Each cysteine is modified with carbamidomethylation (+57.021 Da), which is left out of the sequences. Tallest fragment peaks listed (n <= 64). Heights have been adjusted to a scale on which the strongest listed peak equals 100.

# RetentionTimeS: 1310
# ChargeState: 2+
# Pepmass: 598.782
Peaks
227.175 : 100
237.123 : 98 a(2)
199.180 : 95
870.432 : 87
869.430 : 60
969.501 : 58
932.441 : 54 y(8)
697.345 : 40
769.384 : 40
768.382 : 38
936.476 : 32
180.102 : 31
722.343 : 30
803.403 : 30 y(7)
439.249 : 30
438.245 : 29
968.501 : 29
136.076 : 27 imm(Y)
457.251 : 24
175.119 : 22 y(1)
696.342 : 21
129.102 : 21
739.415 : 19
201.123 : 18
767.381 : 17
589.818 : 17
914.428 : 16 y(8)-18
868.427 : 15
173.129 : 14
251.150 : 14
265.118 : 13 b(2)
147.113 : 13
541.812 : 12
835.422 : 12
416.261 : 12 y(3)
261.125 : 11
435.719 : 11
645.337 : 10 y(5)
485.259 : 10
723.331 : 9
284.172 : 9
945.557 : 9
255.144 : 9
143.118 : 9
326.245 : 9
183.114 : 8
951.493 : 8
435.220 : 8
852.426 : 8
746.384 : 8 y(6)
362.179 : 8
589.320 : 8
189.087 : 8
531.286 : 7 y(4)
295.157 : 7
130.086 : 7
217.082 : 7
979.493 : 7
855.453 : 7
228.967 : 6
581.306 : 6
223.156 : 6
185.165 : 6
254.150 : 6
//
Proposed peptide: TYEGTNDIQR
Estimated confidence: firm
Modified residues: none | Monoisotopic mass: 1195.5469 Da | Bond coverage: 7 of 9 | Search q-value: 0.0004 | Stretches of unproven order: T1-Y2, I8-Q9

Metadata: Sample conditions: organism: Metallosphaera javensis; material: whole cells; treatment: none (host monoculture). Protease for the digest: trypsin. Mass spectrometer Orbitrap Exploris 480, fragmentation HCD.